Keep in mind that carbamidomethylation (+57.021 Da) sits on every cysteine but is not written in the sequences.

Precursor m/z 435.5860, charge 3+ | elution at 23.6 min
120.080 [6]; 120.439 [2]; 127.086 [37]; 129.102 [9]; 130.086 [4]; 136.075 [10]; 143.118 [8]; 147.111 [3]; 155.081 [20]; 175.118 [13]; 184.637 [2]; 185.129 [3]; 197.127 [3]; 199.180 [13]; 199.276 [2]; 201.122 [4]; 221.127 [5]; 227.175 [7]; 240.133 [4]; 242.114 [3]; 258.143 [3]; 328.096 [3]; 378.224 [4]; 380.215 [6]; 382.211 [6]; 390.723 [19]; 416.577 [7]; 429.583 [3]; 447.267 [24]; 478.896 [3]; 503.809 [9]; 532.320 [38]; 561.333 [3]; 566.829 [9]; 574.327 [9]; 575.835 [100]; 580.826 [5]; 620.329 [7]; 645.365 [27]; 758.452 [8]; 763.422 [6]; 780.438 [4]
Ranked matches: {"GPSGILPSRPAPR": 0.99}
Formula: C57H97N19O16 | Calculated monoisotopic mass: 1303.7361 Da | Backbone bonds with an ion: 7 of 12 | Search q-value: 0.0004 | From protein: Zf-C3H1 domain-containing protein (CELE_F53C11.5, Q93763) | Species: Caenorhabditis elegans
Fragment matches: 127.086 a2, 155.081 b2, 175.118 y1, 199.180 internal IL-CO, 227.175 internal IL, 240.133 internal SGI-H2O, 242.114 b3, 258.143 internal SGI, 382.211 y7-NH3++, 390.723 y7++, 416.577 y12+++, 429.583 parent-H2O+++, 447.267 y8++, 503.809 y9++, 532.320 y10++, 566.829 y11-H2O++, 575.835 y11++, 763.422 y7-NH3, 780.438 y7

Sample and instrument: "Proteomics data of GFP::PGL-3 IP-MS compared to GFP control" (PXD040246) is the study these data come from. The sample material stems from Caenorhabditis elegans. Conditions of this sample: material: embryos; treatment: heat stress (26 °C); extract: GFP-Trap immunoprecipitation. Peptides were generated by digestion with trypsin. Precursors were fragmented using HCD; instrument: Orbitrap Exploris 480.